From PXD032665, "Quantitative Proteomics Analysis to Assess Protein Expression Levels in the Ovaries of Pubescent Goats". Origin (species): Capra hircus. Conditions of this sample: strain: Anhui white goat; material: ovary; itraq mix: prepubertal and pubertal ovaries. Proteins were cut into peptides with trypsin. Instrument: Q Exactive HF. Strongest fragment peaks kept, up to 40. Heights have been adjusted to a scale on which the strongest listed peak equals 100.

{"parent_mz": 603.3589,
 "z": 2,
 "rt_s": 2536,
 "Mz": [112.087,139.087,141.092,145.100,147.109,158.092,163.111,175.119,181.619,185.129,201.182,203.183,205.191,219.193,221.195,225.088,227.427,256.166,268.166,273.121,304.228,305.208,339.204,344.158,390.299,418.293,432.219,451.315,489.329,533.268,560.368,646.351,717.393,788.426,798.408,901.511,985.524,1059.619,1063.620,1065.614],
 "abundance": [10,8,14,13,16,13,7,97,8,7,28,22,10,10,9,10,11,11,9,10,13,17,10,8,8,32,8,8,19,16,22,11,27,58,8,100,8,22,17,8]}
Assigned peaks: y(1) (175.119), y(8) (788.426), b(1) (418.293), y(7) (717.393), b(3) (560.368), b(2) (489.329), y(5) (533.268), y(1)-NH3 (158.092), y(6) (646.351), int. AAL (256.166), y(2)-NH3 (273.121), imm. R-NH3 (112.087), a(1) (390.299), y(4) (432.219), y(3)-NH3 (344.158), int. AL (185.129)
Leading candidate: [+304.2054]-LAALTAADR
ID confidence: very high
Competing matches: none close
Mods: an iTRAQ 8-plex tag on the N-terminus; Elemental formula: C45[13C]7H92N15[15N]O16; Explained intensity: 48%; Bond coverage: 6 of 8; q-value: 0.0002; Observed mass: 1204.703 Da